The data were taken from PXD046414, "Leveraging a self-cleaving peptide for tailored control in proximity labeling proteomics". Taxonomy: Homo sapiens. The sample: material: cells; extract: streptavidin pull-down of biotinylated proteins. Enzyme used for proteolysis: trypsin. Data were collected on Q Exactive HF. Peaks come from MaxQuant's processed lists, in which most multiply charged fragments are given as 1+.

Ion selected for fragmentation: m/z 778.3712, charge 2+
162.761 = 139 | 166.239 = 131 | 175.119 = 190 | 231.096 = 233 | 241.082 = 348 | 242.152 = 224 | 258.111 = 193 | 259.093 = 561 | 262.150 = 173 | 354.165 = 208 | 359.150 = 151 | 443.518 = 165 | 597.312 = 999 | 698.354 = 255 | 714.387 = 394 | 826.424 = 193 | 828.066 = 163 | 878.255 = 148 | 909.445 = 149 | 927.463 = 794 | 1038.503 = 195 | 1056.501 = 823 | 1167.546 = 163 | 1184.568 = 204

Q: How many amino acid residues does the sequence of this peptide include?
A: 13 residues long.

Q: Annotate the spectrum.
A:
175.119,y1
262.150,y2
597.312,y5
698.354,y6
826.424,y7
927.463,y8
1184.568,y10
259.093,b2
1056.501,b9
909.445,y8-H2O
1038.503,y9-H2O
1167.546,y10-NH3
241.082,b2-H2O
354.165,b3-H2O
231.096,a2
242.152,internal IQ
258.111,internal QE

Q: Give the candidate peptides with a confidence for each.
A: EEIQETQTPTHSR 99%

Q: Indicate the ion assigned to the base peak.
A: Peak at m/z 597.312, assigned y5: the last 5 residues (PTHSR), charge 1+.